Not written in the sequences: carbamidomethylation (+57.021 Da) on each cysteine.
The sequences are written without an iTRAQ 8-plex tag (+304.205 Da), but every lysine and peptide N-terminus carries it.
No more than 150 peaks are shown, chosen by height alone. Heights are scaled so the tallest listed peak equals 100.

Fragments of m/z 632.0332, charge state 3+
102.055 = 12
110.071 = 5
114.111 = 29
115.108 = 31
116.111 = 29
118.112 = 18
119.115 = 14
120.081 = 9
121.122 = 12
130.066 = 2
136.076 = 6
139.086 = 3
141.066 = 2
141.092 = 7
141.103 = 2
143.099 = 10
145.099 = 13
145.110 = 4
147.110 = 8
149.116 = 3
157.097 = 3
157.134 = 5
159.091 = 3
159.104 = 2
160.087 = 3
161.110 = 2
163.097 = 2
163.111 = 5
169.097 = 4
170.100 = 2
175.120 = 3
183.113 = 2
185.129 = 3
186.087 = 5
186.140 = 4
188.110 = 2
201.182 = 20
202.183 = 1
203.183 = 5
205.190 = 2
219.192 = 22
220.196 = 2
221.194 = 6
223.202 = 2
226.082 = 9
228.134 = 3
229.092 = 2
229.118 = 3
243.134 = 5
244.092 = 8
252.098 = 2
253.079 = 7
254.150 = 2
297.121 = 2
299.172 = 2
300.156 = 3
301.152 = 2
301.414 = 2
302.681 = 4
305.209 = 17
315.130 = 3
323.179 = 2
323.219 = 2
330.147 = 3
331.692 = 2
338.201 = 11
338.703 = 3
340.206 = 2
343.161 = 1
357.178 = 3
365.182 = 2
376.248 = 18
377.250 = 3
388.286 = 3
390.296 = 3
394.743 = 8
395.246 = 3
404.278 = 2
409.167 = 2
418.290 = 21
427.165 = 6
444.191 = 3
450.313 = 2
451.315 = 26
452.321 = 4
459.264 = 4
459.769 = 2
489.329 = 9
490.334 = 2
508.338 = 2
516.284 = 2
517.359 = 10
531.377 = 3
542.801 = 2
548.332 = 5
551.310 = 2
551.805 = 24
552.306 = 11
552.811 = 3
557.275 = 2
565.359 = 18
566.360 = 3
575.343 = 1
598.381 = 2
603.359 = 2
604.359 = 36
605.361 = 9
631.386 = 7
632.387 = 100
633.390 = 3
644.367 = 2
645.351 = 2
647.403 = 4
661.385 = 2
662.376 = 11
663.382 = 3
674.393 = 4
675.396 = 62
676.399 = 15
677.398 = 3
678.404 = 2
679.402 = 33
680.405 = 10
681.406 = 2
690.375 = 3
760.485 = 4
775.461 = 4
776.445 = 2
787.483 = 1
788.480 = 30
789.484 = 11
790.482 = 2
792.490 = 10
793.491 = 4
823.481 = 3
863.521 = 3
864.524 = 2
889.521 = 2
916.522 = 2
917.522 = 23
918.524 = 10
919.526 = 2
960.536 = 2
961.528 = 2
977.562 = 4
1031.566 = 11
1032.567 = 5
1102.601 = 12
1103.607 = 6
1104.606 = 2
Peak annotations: 102.055 = Imm-E | 114.111 = reporter | 115.108 = reporter | 116.111 = reporter | 118.112 = reporter | 119.115 = reporter | 121.122 = reporter | 157.134 = internal AL-CO | 185.129 = internal AL | 186.087 = internal NA | 226.082 = internal EN-H2O | 228.134 = internal LN | 229.092 = internal NN | 229.118 = internal LD | 243.134 = internal LE | 244.092 = internal EN | 297.121 = internal ENA-H2O | 299.172 = internal NAL | 300.156 = internal LDA | 305.209 = intact tag | 315.130 = internal ENA | 331.692 = y3-NH3^2 | 340.206 = y3^2 | 357.178 = internal LEN | 376.248 = b1 | 377.250 = b1 13C | 451.315 = y1 | 452.321 = y1 13C | 489.329 = b2 | 490.334 = b2 13C | 548.332 = y2-NH3 | 565.359 = y2 | 566.360 = y2 13C | 604.359 = b3 | 605.361 = b3 13C | 647.403 = a4 | 662.376 = y3-NH3 | 663.382 = y3-NH3 13C | 675.396 = b4 | 676.399 = b4 13C | 677.398 = b4 13C2 | 678.404 = b4 13C3 | 679.402 = y3 | 680.405 = y3 13C | 681.406 = y3 13C2 | 760.485 = a5 | 775.461 = y4-NH3 | 788.480 = b5 | 789.484 = b5 13C | 790.482 = b5 13C2 | 792.490 = y4 | 793.491 = y4 13C | 863.521 = y5 | 864.524 = y5 13C | 889.521 = a6 | 917.522 = b6 | 918.524 = b6 13C | 919.526 = b6 13C2 | 960.536 = y6-NH3 | 977.562 = y6 | 1031.566 = b7 | 1032.567 = b7 13C | 1102.601 = b8 | 1103.607 = b8 13C | 1104.606 = b8 13C2
Leading candidate: ALDALENALNNK, probability 0.99
Chemical formula: C68[13C]14H140N22[15N]2O26 | Theoretical neutral mass: 1893.0781 Da | Mass error: -0.2 ppm | Explained intensity: 58% | Cleavages seen: 11 of 11 | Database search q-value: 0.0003 | Order taken from the database: none

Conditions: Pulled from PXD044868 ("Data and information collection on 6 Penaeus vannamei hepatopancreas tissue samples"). Species of origin: Penaeus vannamei. Experimental condition: material: hepatopancreas; treatment: white spot syndrome virus infection; time: 12 h post infection. The digesting enzyme was trypsin. Spectra from Q Exactive HF.